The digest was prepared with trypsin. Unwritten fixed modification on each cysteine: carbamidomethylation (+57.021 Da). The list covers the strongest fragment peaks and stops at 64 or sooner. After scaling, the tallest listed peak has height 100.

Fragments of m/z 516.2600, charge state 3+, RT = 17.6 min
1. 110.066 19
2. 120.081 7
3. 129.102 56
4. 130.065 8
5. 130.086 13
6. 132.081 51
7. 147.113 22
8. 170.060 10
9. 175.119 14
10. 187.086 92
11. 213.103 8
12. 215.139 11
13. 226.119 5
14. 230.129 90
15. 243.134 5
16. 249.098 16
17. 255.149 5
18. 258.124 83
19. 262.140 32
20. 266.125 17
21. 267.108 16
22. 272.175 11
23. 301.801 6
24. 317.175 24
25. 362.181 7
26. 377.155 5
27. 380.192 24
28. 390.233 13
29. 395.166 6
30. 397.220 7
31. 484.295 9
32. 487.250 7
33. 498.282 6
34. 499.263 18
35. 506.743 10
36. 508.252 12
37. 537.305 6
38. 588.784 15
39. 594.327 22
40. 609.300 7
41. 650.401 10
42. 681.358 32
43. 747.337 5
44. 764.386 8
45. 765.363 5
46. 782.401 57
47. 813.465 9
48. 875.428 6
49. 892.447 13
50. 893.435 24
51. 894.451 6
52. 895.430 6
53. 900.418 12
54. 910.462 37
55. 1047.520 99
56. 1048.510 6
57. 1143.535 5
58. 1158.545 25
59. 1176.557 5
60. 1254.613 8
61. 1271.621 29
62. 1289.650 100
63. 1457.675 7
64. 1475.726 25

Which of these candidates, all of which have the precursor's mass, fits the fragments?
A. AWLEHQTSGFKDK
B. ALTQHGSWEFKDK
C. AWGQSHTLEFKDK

Option A, AWLEHQTSGFKDK. For the b and y ions, the match counts are 15 for A, 5 for B and 7 for C.

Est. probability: 99%
Fragment matches: 147.113 y1; 262.140 y2; 390.233 y3; 537.305 y4; 594.327 y5; 681.358 y6; 782.401 y7; 910.462 y8; 1047.520 y9; 1176.557 y10; 588.784 y10(2+); 1289.650 y11; 1475.726 y12; 258.124 b2; 765.363 b6; 129.102 y1-18; 130.086 y1-17; 764.386 y7-18; 892.447 y8-18; 893.435 y8-17; 1158.545 y10-18; 1271.621 y11-18; 230.129 a2; 215.139 int. LE-28; 243.134 int. LE; 249.098 int. EH-18; 266.125 int. HQ; 267.108 int. EH; 362.181 int. LEH-18; 377.155 int. EHQ-18; 380.192 int. LEH; 395.166 int. EHQ; 508.252 int. LEHQ; 120.081 immonium F